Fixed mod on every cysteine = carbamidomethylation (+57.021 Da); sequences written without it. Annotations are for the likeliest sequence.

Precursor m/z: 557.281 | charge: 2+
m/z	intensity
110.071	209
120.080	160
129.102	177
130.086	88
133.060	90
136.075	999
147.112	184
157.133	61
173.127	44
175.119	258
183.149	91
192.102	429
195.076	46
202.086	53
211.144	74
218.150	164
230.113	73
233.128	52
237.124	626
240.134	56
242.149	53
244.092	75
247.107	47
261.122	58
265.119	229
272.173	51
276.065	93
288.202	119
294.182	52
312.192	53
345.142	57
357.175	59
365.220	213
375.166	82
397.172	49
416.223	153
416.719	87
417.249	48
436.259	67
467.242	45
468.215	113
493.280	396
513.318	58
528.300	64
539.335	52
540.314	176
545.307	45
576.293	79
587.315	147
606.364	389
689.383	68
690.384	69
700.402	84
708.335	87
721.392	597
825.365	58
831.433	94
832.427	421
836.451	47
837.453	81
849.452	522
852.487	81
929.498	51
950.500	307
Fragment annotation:
- y1+, 147.11
- y2+, 218.15
- y3+, 365.22
- y4+, 436.26
- y5+, 493.28
- y6+, 606.36
- y7+, 721.39
- y8+, 849.45
- y9+, 950.50
- b2+, 265.12
- y1-H2O+, 129.10
- y1-NH3+, 130.09
- y8-H2O+, 831.43
- y8-NH3+, 832.43
- y8-H2O++, 416.22
- y8-NH3++, 416.72
- y9-NH3++, 467.24
- b2-H2O+, 247.11
- b3-H2O+, 375.17
- a2+, 237.12
- internal TQ, 230.11
- internal LGA, 242.15
- internal QD, 244.09
- internal TQD, 345.14
- imm. F, 120.08
- imm. Y, 136.08
Peptide call: YTQDLGAFAK, very strong
Calculated monoisotopic mass: 1112.5502 Da; Share of listed intensity explained: 65%; Bonds covered: 9 of 9; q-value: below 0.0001; Protein: Chloride channel protein 2 (CLCN2, P51788)

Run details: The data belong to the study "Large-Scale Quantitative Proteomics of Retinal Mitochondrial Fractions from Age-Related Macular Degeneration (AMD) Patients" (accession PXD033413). The biological source of the sample is Homo sapiens. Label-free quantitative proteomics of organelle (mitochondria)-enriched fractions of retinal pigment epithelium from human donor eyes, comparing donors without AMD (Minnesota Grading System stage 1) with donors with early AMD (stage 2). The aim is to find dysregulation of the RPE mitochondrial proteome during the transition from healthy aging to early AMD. Digestion was done with trypsin. Spectrometer: Orbitrap Fusion Lumos.